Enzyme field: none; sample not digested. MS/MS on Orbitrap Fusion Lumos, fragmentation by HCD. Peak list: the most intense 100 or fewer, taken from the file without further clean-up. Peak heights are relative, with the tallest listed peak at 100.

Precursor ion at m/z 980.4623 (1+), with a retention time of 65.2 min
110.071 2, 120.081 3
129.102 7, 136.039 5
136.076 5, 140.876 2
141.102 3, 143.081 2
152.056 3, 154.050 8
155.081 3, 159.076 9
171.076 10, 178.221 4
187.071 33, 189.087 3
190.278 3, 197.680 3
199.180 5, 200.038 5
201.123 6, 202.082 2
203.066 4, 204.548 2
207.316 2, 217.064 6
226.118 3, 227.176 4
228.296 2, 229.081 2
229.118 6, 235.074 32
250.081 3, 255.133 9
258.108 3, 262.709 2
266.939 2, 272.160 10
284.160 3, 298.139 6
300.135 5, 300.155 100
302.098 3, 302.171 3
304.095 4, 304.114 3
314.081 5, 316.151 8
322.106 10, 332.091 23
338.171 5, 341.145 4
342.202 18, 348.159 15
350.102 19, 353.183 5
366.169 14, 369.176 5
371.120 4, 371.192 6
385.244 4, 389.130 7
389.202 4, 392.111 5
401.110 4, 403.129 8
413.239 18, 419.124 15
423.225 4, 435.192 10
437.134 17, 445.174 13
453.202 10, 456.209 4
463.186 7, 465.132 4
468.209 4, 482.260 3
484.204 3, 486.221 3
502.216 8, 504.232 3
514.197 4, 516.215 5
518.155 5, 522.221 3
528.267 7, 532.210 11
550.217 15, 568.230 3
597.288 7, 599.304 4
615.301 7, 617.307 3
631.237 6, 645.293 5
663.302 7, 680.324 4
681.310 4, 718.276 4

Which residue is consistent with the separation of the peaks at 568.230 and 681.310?
The two peaks differ by 113.080; this matches leucine or isoleucine (L/I), residue mass 113.084.

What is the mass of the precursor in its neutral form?
Computed: 979.455 Da. Method: (m/z − 1.00728) × 1.

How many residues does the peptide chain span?
9 amino acid residues.

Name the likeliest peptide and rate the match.
DALIDSM[+15.9949]SL
Confidence in the match: 99%

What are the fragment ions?
159.076: a2 | 187.071: b2 | 201.123: y2-H2O | 272.160: a3 | 298.139: int. IDS-H2O | 300.155: b3 | 302.171: y3-CH4SO | 304.095: int. SM[+15.9949]S-H2O | 316.151: int. IDS | 322.106: int. SM[+15.9949]S | 332.091: int. DSM[+15.9949]-H2O | 342.202: int. LID | 348.159: y3-H2O | 350.102: int. DSM[+15.9949] | 366.169: y3 | 385.244: a4 | 389.202: y4-CH4SO | 413.239: b4 | 435.192: y4-H2O | 437.134: int. DSM[+15.9949]S | 453.202: y4 | 463.186: int. IDSM[+15.9949] | 504.232: y5-CH4SO | 528.267: b5 | 550.217: y5-H2O | 568.230: y5 | 597.288: b6-H2O | 615.301: b6 | 663.302: y6-H2O | 681.310: y6

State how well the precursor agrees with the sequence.
Since the calculated m/z is 980.4605, the error works out to +1.8 ppm.

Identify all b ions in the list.
b2, b3, b4, b5 and b6.

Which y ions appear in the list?
y3, y4, y5 and y6.

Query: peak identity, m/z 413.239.
What appears at m/z 413.239 is b4, namely the first 4 residues (DALI), charge 1+.